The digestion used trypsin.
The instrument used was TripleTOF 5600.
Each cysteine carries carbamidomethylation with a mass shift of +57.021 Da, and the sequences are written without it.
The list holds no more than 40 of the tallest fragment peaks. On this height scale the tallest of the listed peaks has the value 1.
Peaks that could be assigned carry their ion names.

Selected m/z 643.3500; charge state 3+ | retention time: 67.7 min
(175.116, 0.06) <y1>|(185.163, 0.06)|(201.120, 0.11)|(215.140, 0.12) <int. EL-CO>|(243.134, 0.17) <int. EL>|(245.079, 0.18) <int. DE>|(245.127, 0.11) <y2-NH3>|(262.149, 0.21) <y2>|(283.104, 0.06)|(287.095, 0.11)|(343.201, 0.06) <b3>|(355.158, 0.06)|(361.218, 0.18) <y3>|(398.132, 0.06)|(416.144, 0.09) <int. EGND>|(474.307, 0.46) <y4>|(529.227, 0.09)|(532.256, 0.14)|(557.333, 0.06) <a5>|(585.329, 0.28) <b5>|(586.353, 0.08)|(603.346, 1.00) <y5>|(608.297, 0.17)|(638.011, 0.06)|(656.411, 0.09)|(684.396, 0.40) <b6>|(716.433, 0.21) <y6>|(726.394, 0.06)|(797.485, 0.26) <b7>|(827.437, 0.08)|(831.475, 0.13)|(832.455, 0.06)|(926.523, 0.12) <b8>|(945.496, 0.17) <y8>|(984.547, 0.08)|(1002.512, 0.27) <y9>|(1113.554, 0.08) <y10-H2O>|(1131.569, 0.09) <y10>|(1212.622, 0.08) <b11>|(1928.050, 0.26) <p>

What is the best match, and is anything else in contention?
1) VKDELVLEGNDIELVSR, 99%

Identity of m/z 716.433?
m/z 716.433 is assigned as y6, that is, the last 6 residues (IELVSR), charge 1+.

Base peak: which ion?
What appears at m/z 603.346 is y5, namely the last 5 residues (ELVSR), charge 1+.